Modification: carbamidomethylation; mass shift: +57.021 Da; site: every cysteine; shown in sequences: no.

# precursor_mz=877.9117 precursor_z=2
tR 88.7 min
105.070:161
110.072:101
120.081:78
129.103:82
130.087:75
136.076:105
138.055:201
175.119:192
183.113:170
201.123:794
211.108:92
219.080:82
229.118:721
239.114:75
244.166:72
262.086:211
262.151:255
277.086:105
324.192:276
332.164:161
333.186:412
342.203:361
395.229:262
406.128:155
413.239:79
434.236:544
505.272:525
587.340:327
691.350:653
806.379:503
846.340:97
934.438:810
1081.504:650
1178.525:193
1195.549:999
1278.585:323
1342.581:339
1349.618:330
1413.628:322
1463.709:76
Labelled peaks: 175.119 -> y1, 262.151 -> y2, 333.186 -> y3, 434.236 -> y4, 505.272 -> y5, 691.350 -> y6, 806.379 -> y7, 934.438 -> y8, 1081.504 -> y9, 1195.549 -> y10, 1342.581 -> y11, 1413.628 -> y12, 229.118 -> b2, 342.203 -> b3, 413.239 -> b4, 1178.525 -> y10-NH3, 1278.585 -> y11-CH4SO, 1349.618 -> y12-CH4SO, 211.108 -> b2-H2O, 324.192 -> b3-H2O, 395.229 -> b4-H2O, 201.123 -> a2, 219.080 -> internal AM[Oxidation], 262.086 -> internal M[Oxidation]N, 332.164 -> internal LAM[Oxidation], 120.081 -> imm F
Best match: EVLAM[Oxidation]NFQDWATASR
Assignment confidence: 99%
Modified residues: oxidation on M5 | Elemental formula: C76H115N21O25S | Mass error: -0.3 ppm | Bond coverage: 13 of 14 | Protein: Corticosteroid-binding globulin (SERPINA6, P08185) | Residues: 154-168 | Organism: Homo sapiens | Observed mass: 1753.809 Da | Order not shown by the fragments: E1-V2

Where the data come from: The sample is from Homo sapiens. Fragmented using HCD.